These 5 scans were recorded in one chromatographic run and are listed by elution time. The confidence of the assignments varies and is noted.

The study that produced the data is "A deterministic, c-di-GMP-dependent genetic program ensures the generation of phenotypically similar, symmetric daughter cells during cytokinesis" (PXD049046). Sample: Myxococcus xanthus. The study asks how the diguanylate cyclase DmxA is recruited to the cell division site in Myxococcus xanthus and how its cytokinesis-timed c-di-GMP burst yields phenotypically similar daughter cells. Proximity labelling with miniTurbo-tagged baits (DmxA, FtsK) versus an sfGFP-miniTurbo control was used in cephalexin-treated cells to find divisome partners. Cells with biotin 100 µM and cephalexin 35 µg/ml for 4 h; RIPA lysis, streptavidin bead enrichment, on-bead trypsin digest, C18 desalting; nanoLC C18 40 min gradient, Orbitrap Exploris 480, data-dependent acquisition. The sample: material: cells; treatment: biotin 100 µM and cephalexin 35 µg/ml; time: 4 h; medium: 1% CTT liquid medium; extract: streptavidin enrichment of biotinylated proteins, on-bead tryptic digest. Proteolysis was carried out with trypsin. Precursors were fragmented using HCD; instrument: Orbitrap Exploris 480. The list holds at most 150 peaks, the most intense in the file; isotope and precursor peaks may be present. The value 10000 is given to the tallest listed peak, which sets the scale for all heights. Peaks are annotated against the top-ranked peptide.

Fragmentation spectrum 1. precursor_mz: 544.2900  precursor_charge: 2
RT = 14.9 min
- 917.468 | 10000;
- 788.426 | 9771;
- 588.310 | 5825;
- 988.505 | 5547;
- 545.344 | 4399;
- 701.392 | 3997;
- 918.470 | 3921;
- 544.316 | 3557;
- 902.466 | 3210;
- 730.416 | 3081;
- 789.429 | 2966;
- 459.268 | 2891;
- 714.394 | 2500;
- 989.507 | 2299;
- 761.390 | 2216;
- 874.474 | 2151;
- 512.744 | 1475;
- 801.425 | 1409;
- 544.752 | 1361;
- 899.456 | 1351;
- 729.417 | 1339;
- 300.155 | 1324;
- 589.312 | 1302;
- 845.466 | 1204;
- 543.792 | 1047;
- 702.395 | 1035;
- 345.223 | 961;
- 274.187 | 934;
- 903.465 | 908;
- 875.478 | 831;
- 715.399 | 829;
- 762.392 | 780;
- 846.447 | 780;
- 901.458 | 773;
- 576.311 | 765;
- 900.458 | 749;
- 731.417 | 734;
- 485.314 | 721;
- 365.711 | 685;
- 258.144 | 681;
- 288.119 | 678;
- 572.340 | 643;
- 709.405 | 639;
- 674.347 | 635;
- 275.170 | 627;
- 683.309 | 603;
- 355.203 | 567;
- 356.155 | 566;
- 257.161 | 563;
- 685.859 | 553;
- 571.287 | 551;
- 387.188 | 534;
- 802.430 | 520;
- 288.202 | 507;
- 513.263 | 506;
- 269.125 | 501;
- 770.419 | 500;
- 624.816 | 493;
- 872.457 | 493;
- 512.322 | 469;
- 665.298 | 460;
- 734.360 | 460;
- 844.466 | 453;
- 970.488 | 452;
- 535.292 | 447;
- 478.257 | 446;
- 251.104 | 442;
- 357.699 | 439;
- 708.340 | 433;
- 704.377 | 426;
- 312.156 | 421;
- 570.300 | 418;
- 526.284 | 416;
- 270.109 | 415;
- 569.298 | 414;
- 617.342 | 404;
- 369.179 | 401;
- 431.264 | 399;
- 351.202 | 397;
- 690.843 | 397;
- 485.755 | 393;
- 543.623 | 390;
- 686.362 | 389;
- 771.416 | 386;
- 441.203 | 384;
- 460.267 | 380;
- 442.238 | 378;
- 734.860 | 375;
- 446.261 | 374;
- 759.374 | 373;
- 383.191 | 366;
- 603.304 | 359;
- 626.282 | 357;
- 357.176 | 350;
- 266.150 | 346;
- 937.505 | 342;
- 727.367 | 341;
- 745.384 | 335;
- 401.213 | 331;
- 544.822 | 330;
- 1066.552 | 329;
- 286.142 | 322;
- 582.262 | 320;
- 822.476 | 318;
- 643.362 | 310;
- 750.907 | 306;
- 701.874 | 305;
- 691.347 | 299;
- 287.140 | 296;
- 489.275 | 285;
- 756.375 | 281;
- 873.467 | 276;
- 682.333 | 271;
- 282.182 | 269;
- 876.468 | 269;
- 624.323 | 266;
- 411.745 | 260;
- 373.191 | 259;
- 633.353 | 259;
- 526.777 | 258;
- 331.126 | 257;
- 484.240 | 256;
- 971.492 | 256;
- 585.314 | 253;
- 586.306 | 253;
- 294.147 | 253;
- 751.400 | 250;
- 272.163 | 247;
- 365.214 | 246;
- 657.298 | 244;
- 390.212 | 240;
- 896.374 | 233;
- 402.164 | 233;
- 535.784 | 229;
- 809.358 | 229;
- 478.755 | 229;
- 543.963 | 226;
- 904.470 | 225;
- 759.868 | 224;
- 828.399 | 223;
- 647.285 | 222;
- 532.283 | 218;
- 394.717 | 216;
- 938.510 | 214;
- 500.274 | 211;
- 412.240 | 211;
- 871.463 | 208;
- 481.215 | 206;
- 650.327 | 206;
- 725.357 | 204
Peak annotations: 274.187 y2+ +VR, 345.223 y3+ +A, 459.268 y4+ +N, 588.310 y5+ +E, 701.392 y6+ +L, 351.202 y6++, 788.426 y7+ +S, 394.717 y7++, 917.468 y8+ +E, 988.505 y9+ +A, 300.155 b3+ +VAE, 387.188 b4+ +S, 500.274 b5+ +L, 257.161 y2-NH3+, 442.238 y4-NH3+, 570.300 y5-H2O+, 571.287 y5-NH3+, 286.142 y5-NH3++, 770.419 y7-H2O+, 899.456 y8-H2O+, 970.488 y9-H2O+, 485.755 y9-H2O++, 369.179 b4-H2O+, 272.163 a3+, 270.109 int AES-H2O, 288.119 int AES, 357.176 int LEN, 460.267 y4+ M+1, 589.312 y5+ M+1, 702.395 y6+ M+1, 771.416 y7-H2O+ M+1, 789.429 y7+ M+1, 900.458 y8-H2O+ M+1, 901.458 y8-H2O+ M+2, 918.470 y8+ M+1, 971.492 y9-H2O+ M+1, 989.507 y9+ M+1
Proposed peptides: {"VAESLENAVR": "99%"}
Probably co-isolated: GGTASPWGVQK (2+, m/z 544.28): 275.170 y2+, 431.264 y4+, 617.342 y5+, 657.298 b7+, 714.394 y6+, 801.425 y7+, 872.457 y8+

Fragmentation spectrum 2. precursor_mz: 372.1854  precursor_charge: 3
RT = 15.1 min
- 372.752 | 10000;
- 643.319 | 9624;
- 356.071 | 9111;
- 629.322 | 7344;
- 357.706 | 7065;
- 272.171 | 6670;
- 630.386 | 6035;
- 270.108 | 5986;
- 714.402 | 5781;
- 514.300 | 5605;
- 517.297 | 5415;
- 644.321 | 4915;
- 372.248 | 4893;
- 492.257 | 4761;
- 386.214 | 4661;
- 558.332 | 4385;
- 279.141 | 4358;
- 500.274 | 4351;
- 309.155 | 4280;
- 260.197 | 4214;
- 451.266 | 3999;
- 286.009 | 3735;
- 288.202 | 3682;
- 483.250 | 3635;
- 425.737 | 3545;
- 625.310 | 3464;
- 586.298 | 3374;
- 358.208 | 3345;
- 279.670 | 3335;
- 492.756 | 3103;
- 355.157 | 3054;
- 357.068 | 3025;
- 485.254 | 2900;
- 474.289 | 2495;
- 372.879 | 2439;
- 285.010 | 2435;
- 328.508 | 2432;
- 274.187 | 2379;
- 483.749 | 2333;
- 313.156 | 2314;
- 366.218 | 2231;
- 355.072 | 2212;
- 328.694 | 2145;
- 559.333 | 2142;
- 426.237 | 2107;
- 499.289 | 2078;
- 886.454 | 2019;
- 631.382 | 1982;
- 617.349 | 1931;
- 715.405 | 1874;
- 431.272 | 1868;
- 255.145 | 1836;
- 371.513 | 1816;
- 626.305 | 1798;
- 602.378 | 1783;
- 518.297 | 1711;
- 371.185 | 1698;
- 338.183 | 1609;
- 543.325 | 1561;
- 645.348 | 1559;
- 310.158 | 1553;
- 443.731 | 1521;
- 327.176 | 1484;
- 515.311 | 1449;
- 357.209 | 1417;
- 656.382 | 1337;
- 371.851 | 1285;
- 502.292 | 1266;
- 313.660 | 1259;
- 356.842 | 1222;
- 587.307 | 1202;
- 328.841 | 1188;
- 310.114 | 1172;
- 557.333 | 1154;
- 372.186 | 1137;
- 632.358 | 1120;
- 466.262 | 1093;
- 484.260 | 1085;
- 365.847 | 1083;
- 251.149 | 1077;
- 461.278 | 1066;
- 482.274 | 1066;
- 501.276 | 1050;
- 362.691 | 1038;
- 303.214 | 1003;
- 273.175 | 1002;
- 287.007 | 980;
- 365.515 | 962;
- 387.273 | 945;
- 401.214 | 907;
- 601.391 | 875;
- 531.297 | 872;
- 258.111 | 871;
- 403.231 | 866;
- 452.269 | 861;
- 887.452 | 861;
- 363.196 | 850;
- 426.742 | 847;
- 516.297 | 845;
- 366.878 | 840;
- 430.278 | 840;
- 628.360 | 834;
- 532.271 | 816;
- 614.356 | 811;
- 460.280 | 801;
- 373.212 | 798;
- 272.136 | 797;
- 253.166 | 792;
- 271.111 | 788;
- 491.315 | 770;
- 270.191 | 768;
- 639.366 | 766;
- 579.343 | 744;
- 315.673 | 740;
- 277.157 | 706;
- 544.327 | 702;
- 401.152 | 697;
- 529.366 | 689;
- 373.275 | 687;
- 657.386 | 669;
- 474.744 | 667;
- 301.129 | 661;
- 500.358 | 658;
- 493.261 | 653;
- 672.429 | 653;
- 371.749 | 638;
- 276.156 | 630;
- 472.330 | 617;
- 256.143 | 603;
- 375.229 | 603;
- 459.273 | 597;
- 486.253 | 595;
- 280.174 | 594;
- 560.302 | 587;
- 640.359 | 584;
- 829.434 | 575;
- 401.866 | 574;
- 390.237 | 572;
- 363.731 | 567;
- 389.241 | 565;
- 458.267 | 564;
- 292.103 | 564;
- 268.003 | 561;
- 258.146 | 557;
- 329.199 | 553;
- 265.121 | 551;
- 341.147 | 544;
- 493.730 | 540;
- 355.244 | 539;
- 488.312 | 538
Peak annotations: 303.214 y2+ +KR, 431.272 y3+ +Q, 617.349 y4+ +W, 714.402 y5+ +P, 357.706 y5++, 829.434 y6+ +D, 886.454 y7+ +G, 443.731 y7++, 492.257 y8++ +P, 328.508 y8+++, 401.152 b4+, 483.250 y8-H2O++, 372.186 parent+++, 328.841 y8+++ M+1, 358.208 y5++ M+1, 483.749 y8-H2O++ M+1, 492.756 y8++ M+1, 493.261 y8++ M+2, 715.405 y5+ M+1, 887.452 y7+ M+1
Proposed peptides: {"MPGDPWQKR": "90%"}

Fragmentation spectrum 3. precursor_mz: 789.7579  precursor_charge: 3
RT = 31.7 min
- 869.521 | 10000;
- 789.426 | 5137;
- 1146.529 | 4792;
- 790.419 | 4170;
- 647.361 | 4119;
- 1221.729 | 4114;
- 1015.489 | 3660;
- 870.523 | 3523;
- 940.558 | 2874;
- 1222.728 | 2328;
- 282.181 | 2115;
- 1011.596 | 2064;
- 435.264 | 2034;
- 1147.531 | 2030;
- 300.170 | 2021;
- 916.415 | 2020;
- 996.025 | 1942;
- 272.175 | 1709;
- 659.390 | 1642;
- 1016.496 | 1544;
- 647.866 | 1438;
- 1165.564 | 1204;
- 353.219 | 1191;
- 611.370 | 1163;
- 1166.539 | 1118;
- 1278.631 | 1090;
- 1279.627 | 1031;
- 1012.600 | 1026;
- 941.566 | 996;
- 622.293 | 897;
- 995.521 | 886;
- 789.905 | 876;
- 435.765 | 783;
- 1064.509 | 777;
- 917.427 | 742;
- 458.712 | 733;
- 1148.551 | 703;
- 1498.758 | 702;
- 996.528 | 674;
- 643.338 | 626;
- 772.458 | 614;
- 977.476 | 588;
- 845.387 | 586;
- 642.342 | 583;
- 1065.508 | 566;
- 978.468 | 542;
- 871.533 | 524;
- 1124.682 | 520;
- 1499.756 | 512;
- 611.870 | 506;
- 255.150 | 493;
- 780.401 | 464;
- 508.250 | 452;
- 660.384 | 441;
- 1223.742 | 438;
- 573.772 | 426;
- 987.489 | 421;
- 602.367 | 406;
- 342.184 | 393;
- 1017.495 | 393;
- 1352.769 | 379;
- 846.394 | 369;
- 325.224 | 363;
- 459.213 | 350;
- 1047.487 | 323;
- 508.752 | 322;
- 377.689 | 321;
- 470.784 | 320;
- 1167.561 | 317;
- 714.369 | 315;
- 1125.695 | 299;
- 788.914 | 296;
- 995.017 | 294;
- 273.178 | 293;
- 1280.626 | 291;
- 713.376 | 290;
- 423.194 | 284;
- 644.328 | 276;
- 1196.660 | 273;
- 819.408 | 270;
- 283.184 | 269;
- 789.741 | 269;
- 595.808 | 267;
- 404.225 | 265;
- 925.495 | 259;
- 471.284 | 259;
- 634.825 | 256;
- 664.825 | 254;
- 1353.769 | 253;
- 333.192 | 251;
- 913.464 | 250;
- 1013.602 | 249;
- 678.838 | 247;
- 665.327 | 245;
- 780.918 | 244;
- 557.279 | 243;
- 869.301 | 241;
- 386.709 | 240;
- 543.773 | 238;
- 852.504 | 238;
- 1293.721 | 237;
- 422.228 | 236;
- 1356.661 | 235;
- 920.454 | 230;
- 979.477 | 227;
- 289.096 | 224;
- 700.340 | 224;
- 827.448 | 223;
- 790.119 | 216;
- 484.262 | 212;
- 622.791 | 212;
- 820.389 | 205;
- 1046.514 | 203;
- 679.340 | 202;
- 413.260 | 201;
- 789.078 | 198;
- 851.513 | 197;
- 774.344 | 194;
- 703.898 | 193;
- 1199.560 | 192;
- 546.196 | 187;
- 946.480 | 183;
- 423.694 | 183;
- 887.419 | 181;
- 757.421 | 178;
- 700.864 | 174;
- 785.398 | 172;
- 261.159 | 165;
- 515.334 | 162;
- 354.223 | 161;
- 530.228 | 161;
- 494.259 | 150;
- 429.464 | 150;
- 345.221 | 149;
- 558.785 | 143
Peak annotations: 345.221 y3+ +GIR, 515.334 y5+ +GL, 602.367 y6+ +S, 659.390 y7+ +G, 772.458 y8+ +I, 869.521 y9+ +P, 435.264 y9++, 940.558 y10+ +A, 470.784 y10++, 1011.596 y11+ +A, 1124.682 y12+ +L, 1221.729 y13+ +P, 611.370 y13++, 1352.769 y14+ +M, 774.344 b7+, 845.387 b8+ +A, 423.194 b8++, 916.415 b9+ +A, 458.712 b9++, 1015.489 b10+ +V, 508.250 b10++, 1146.529 b11+ +M, 573.772 b11++, 622.293 b12++ +P, 1356.661 b13+ +L, 678.838 b13++, 714.369 b14++ +A, 1498.758 b15+ +A, 851.513 y9-H2O+, 852.504 y9-NH3+, 353.219 b3-H2O+, 946.480 b20-H2O++, 987.489 a10+, 282.181 int PLA, 289.096 int AGC(cam), 342.184 int MPL, 283.184 int PLA M+1, 354.223 b3-H2O+ M+1, 423.694 b8++ M+1, 435.765 y9++ M+1, 459.213 b9++ M+1, 471.284 y10++ M+1, 508.752 b10++ M+1, 611.870 y13++ M+1, 622.791 b12++ M+1, 679.340 b13++ M+1, 846.394 b8+ M+1, 870.523 y9+ M+1, 871.533 y9+ M+2, 917.427 b9+ M+1, 941.566 y10+ M+1, 1012.600 y11+ M+1, 1013.602 y11+ M+2, 1016.496 b10+ M+1, 1017.495 b10+ M+2, 1125.695 y12+ M+1, 1147.531 b11+ M+1, 1222.728 y13+ M+1, 1353.769 y14+ M+1, 1499.756 b15+ M+1
Proposed peptides: {"KLEDAGC(cam)AAVMPLAAPIGSGLGIR": "99%"}

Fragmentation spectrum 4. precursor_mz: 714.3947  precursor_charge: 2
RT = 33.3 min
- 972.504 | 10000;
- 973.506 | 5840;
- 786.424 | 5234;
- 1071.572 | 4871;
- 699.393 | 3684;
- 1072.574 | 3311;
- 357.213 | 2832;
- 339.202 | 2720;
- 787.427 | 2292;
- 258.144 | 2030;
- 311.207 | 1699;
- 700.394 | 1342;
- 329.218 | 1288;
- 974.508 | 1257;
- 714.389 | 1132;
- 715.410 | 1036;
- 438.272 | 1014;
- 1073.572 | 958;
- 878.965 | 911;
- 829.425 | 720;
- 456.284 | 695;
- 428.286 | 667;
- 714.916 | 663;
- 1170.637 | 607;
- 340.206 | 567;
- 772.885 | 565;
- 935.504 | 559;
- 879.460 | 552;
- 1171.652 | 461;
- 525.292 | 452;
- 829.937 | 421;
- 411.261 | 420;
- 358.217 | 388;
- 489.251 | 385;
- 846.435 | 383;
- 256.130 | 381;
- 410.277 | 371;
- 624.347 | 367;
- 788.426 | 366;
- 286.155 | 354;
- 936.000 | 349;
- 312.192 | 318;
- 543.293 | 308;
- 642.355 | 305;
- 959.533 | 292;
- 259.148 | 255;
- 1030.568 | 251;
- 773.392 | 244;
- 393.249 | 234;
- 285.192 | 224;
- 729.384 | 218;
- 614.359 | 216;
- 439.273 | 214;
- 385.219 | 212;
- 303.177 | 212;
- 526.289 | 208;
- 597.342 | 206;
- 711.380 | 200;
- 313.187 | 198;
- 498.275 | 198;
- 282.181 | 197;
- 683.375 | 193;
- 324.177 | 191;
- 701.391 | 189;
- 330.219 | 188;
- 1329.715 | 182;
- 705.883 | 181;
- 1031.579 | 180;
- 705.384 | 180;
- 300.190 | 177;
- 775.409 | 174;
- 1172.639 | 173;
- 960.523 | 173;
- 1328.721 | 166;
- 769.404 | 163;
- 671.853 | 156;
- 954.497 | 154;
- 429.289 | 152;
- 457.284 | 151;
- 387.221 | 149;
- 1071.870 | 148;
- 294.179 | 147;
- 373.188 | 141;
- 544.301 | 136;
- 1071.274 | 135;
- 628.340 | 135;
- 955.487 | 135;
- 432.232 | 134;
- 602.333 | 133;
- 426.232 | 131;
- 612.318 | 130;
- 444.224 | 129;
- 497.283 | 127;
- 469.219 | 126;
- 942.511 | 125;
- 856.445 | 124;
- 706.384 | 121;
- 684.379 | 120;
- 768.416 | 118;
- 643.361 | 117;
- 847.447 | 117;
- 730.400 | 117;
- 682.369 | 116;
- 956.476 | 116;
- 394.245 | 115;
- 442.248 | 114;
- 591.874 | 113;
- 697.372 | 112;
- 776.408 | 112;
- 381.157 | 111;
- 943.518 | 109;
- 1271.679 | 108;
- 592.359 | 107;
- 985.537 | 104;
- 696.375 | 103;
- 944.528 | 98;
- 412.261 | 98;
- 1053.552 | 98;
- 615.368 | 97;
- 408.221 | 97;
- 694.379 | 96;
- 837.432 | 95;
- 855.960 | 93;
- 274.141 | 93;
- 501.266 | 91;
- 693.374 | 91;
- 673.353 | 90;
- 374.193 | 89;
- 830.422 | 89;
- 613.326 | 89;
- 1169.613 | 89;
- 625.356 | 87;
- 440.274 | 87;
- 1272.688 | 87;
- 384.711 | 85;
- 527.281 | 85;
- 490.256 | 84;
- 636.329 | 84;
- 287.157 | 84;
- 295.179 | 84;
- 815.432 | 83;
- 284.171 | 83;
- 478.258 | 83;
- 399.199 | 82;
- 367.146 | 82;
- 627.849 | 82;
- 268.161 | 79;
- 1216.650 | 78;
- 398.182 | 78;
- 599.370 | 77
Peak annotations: 432.232 y3+ +WAR, 489.251 y4+ +G, 602.333 y5+ +L, 699.393 y6+ +P, 786.424 y7+ +S, 972.504 y8+ +W, 1071.572 y9+ +V, 1170.637 y10+ +V, 1271.679 y11+ +T, 1328.721 y12+ +G, 258.144 b3+ +VGT, 357.213 b4+ +V, 456.284 b5+ +V, 642.355 b6+ +W, 729.384 b7+ +S, 682.369 y6-NH3+, 768.416 y7-H2O+, 769.404 y7-NH3+, 384.711 y7-H2O++, 954.497 y8-H2O+, 955.487 y8-NH3+, 1053.552 y9-H2O+, 527.281 y9-H2O++, 339.202 b4-H2O+, 438.272 b5-H2O+, 624.347 b6-H2O+, 711.380 b7-H2O+, 329.218 a4+, 428.286 a5+, 705.384 parent-H2O++, 705.883 parent-NH3++, 714.389 parent++, 282.181 int TVV-H2O, 286.155 int VW, 300.190 int TVV, 373.188 int VWS, 259.148 b3+ M+1, 287.157 int VW M+1, 330.219 a4+ M+1, 340.206 b4-H2O+ M+1, 358.217 b4+ M+1, 429.289 a5+ M+1, 439.273 b5-H2O+ M+1, 440.274 b5-H2O+ M+2, 457.284 b5+ M+1, 490.256 y4+ M+1, 625.356 b6-H2O+ M+1, 643.361 b6+ M+1, 700.394 y6+ M+1, 706.384 parent-NH3++ M+1, 787.427 y7+ M+1, 788.426 y7+ M+2, 973.506 y8+ M+1, 974.508 y8+ M+2, 1072.574 y9+ M+1, 1073.572 y9+ M+2, 1272.688 y11+ M+1, 1329.715 y12+ M+1
Proposed peptides: {"VGTVVWSPLGWAR": "99%"}
Probably co-isolated: NPWAIAFLPDQR (2+, m/z 714.37): 303.177 y2+, 398.182 b3+, 469.219 b4+, 628.340 y5+, 775.409 y6+, 959.533 y8+, 1030.568 y9+, 1216.650 y10+

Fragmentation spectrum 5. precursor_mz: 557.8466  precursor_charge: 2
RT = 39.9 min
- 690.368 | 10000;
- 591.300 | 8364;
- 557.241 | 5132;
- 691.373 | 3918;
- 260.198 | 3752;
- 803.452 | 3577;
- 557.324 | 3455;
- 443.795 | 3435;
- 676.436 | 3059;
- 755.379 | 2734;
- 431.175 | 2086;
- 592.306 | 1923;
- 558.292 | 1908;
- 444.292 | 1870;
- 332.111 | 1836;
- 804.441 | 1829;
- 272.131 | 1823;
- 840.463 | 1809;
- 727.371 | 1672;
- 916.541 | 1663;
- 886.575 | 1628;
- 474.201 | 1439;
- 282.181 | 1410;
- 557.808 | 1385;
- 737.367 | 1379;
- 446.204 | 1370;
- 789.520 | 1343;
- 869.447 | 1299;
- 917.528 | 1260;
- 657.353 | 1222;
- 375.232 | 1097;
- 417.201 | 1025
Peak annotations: 260.198 y2+ +LK, 676.436 y6+, 789.520 y7+ +L, 886.575 y8+ +P, 443.795 y8++
Proposed peptides: {"IDPLVFLGLK": "80%", "anything else": "20%"}
Probably co-isolated: TEGWPLALIVSEDIK (3+, m/z 557.64): 474.201 b4+, 591.300 y5+, 690.368 y6+, 803.452 y7+